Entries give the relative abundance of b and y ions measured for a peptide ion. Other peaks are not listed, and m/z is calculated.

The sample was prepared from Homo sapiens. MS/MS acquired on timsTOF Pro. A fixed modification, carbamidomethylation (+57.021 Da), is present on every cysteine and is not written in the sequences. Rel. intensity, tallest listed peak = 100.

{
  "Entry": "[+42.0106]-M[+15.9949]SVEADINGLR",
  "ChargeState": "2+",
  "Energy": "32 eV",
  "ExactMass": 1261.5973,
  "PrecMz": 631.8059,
  "MZ": [459.267,572.352,687.378,758.416,887.458,986.527],
  "h": [92,23,31,100,59,43],
  "label": ["y4","y5","y6","y7","y8","y9"]
}

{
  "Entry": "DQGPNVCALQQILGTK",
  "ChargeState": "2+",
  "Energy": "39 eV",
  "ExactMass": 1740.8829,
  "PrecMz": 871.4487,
  "MZ": [244.093,248.160,301.114,305.182,398.167,418.266,512.210,531.350,611.278,659.409,771.309,787.467,842.346,900.551,955.430,971.588,1083.489,1131.619,1211.547,1230.688,1324.631,1344.730,1437.715,1441.783,1498.805,1595.785],
  "h": [8,32,19,77,15,50,28,41,100,66,31,100,15,29,34,56,17,92,12,7,11,31,22,28,12,19],
  "label": ["b2","y2","b3","y3","b4","y4","b5","y5","b6","y6","b7","y7","b8","y8","b9","y9","b10","y10","b11","y11","b12","y12","b13","y13","y14","b15"]
}

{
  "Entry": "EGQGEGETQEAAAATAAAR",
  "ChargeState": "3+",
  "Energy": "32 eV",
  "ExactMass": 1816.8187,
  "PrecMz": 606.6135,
  "MZ": [317.193,388.230,489.278,501.194,558.215,560.315,631.352,687.258,702.389,773.426,788.306,902.469,916.364,1045.407,1116.444,1187.481],
  "h": [47,95,74,42,39,20,48,55,100,37,46,62,5,55,25,33],
  "label": ["y3","y4","y5","b5","b6","y6","y7","b7","y8","y9","b8","y10","b9","b10","b11","b12"]
}

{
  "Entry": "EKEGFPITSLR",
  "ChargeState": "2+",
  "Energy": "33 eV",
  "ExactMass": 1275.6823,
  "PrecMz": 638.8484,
  "MZ": [444.209,591.277,686.420,833.488,890.509,1019.552],
  "h": [91,100,72,93,47,67],
  "label": ["b4","b5","y6","y7","y8","y9"]
}

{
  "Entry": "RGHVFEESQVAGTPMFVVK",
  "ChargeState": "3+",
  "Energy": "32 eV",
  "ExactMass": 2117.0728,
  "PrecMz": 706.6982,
  "MZ": [351.189,363.688,428.209,471.725,492.318,535.754,585.289,597.326,620.807,649.318,720.411,726.368,821.459,855.411,878.480,942.443,949.518,1048.586,1070.501,1169.570,1176.645,1398.676],
  "h": [23,49,14,26,17,35,42,38,40,27,12,38,34,31,29,24,100,16,12,9,7,35],
  "label": ["b3","b6^2+","b7^2+","b8^2+","y4","b9^2+","b10^2+","b5","b11^2+","b12^2+","y6","b6","y7","b7","y8","b8","y9","y10","b9","b10","y11","b13"]
}

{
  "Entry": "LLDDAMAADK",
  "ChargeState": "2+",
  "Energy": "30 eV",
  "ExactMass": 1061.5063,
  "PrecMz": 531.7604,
  "MZ": [262.140,333.177,342.202,404.214,457.229,528.266,535.254,606.292,721.319,730.344,836.345,949.430],
  "h": [20,31,23,12,29,23,26,78,26,19,100,50],
  "label": ["y2","y3","b3","y4","b4","b5","y5","y6","y7","b7","y8","y9"]
}

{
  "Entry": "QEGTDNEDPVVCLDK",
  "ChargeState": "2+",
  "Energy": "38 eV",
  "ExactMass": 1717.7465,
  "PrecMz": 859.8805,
  "MZ": [531.205,535.254,634.323,830.444,945.471],
  "h": [70,100,71,15,50],
  "label": ["b5","y4","y5","y7","y8"]
}

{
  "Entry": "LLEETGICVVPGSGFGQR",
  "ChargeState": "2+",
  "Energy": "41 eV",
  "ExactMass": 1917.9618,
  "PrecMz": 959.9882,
  "MZ": [356.218,360.199,485.261,564.289,586.308,643.330,651.321,708.342,756.414,805.395,904.464,916.444,1003.532,1015.513,1114.581,1163.563,1211.634,1276.647,1333.668,1434.716],
  "h": [32,29,94,55,15,11,22,31,39,100,36,43,33,59,45,29,16,21,39,38],
  "label": ["b3","y3","b4","y5","b5","b6","y6","y7","b7","y8","y9","b8","y10","b9","b10","y11","b11","y12","y13","y14"]
}

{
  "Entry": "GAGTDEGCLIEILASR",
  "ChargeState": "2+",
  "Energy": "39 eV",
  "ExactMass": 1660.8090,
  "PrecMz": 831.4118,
  "MZ": [262.151,287.135,333.188,402.162,446.272,531.205,559.356,588.226,688.399,748.257,801.483,861.341,914.567,974.425,1074.598,1103.467,1131.619,1216.551,1260.662,1329.635,1375.689,1400.673,1476.736,1533.758],
  "h": [15,8,40,32,80,32,47,15,38,15,100,19,63,20,22,9,64,15,22,5,21,5,2,5],
  "label": ["y2","b4","y3","b5","y4","b6","y5","b7","y6","b8","y7","b9","y8","b10","y9","b11","y10","b12","y11","b13","y12","b14","y13","y14"]
}

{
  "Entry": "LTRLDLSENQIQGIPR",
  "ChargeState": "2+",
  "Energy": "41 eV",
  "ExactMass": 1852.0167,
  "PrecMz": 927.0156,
  "MZ": [442.277,484.324,599.351,683.420,712.435,811.478,925.521,928.510,1042.553,1170.611,1254.680,1369.707,1411.754],
  "h": [97,58,62,89,99,85,66,100,37,89,89,18,50],
  "label": ["y4","b4","b5","y6","b6","y7","y8","b8","b9","b10","y11","y12","b12"]
}

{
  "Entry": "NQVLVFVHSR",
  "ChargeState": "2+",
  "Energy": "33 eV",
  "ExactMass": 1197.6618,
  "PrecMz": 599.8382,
  "MZ": [243.109,262.151,342.177,399.210,455.261,498.278,554.330,645.347,744.415,857.499,956.568],
  "h": [34,57,51,58,60,60,30,96,37,100,29],
  "label": ["b2","y2","b3","y3","b4","y4","b5","y5","y6","y7","y8"]
}

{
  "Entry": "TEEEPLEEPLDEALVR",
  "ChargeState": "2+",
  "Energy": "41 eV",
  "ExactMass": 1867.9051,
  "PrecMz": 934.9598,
  "MZ": [274.187,360.140,458.309,489.183,587.351,699.320,702.378,815.462,828.362,912.515,957.405,1041.557,1170.600,1380.737],
  "h": [73,80,97,44,76,48,39,52,36,100,57,94,24,78],
  "label": ["y2","b3","y4","b4","y5","b6","y6","y7","b7","y8","b8","y9","y10","y12"]
}

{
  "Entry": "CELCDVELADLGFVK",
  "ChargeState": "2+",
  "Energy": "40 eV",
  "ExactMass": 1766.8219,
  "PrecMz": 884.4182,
  "MZ": [290.081,403.165,450.271,563.195,563.355,678.222,678.382,749.419,777.291,862.503,906.333,991.546,1019.417,1090.614,1205.481,1205.641,1365.672,1478.756],
  "h": [63,58,52,57,45,27,56,35,69,100,46,58,50,47,49,22,65,26],
  "label": ["b2","b3","y4","b4","y5","b5","y6","y7","b6","y8","b7","y9","b8","y10","b10","y11","y12","y13"]
}

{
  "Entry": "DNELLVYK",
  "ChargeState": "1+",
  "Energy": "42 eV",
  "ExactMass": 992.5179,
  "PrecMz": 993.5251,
  "MZ": [409.245,472.204,585.288,635.413,684.356,878.498],
  "h": [79,100,89,83,56,64],
  "label": ["y3","b4","b5","y5","b6","y7"]
}